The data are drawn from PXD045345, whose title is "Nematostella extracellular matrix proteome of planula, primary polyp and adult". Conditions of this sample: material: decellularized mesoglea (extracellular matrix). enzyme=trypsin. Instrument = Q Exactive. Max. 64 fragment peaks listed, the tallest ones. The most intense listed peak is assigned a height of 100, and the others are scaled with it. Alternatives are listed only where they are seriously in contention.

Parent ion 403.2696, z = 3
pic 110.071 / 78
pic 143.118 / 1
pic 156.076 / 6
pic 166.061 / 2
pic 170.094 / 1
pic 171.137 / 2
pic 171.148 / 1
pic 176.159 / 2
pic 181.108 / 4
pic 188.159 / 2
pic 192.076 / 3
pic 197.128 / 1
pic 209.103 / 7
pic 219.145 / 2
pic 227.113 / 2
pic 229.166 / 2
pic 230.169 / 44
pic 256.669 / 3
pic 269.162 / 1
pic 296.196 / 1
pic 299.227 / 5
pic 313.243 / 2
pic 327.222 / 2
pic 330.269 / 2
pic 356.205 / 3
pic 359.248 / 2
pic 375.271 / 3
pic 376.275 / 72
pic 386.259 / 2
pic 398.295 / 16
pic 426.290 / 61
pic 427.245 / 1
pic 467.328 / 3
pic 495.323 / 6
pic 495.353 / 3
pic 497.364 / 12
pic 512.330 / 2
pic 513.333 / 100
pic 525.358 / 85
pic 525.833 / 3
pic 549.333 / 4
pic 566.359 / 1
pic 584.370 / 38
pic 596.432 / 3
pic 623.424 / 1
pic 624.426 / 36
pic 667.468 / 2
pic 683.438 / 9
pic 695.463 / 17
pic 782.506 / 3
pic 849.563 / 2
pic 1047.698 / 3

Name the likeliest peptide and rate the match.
{"(tmt)-PVVVAHK(tmt)": "near certain"}

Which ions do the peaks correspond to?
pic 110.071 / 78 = imm(H)
pic 143.118 / 1 = none
pic 156.076 / 6 = none
pic 166.061 / 2 = none
pic 170.094 / 1 = none
pic 171.137 / 2 = none
pic 171.148 / 1 = none
pic 176.159 / 2 = none
pic 181.108 / 4 = internal AH-CO
pic 188.159 / 2 = none
pic 192.076 / 3 = none
pic 197.128 / 1 = none
pic 209.103 / 7 = internal AH
pic 219.145 / 2 = none
pic 227.113 / 2 = none
pic 229.166 / 2 = none
pic 230.169 / 44 = whole tag
pic 256.669 / 3 = none
pic 269.162 / 1 = none
pic 296.196 / 1 = none
pic 299.227 / 5 = a1
pic 313.243 / 2 = none
pic 327.222 / 2 = b1
pic 330.269 / 2 = none
pic 356.205 / 3 = none
pic 359.248 / 2 = y1-NH3
pic 375.271 / 3 = none
pic 376.275 / 72 = y1
pic 386.259 / 2 = none
pic 398.295 / 16 = a2
pic 426.290 / 61 = b2
pic 427.245 / 1 = none
pic 467.328 / 3 = none
pic 495.323 / 6 = y2-H2O
pic 495.353 / 3 = none
pic 497.364 / 12 = a3
pic 512.330 / 2 = none
pic 513.333 / 100 = y2
pic 525.358 / 85 = b3
pic 525.833 / 3 = none
pic 549.333 / 4 = none
pic 566.359 / 1 = y3-H2O
pic 584.370 / 38 = y3
pic 596.432 / 3 = a4
pic 623.424 / 1 = none
pic 624.426 / 36 = b4
pic 667.468 / 2 = a5
pic 683.438 / 9 = y4
pic 695.463 / 17 = b5
pic 782.506 / 3 = y5
pic 849.563 / 2 = none
pic 1047.698 / 3 = none

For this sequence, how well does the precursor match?
Expected m/z 403.2691; deviation +1.3 ppm.

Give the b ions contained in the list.
b1, b2, b3, b4 and b5.

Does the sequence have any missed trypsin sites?
None.

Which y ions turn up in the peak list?
y1, y2, y3, y4 and y5.